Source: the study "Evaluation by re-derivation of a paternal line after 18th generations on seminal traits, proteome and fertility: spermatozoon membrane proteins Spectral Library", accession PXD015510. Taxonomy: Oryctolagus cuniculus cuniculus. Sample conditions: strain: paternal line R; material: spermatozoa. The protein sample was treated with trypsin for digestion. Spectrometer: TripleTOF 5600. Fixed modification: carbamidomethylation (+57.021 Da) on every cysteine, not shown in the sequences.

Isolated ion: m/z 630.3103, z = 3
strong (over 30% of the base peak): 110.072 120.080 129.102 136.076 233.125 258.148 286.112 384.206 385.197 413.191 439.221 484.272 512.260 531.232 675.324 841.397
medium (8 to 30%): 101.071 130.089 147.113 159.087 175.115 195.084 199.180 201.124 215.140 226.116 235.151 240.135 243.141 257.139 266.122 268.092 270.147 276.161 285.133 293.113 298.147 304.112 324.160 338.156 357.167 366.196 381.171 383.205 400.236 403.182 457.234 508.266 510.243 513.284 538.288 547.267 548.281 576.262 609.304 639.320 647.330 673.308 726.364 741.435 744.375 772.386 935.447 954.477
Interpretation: GAFHVYPYLDSTVYEK
Match confidence: 99%
Alternatives: none in contention
Chemical formula: C90H125N19O26 | Error: +2.5 ppm | Explained intensity: 53% | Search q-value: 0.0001 | Protein's organism: Oryctolagus cuniculus | Neutral mass: 1887.909 Da
Annotation:
| m/z | ion |
|---|---|
| 101.071 | a2 |
| 110.072 | H immonium |
| 120.080 | F immonium |
| 129.102 | y1-H2O |
| 136.076 | Y immonium |
| 147.113 | y1 |
| 258.148 | y2-H2O |
| 276.161 | y2 |
| 304.112 | internal-DST |
| 384.206 | internal-FHV |
| 385.197 | a4 |
| 403.182 | internal-DSTV |
| 413.191 | b4 |
| 439.221 | y3 |
| 484.272 | a5 |
| 512.260 | b5 |
| 538.288 | y4 |
| 547.267 | internal-FHVY |
| 647.330 | a6 |
| 675.324 | b6 |
| 726.364 | y6 |
| 772.386 | b7 |
| 841.397 | y7 |
| 935.447 | b8 |
| 954.477 | y8 |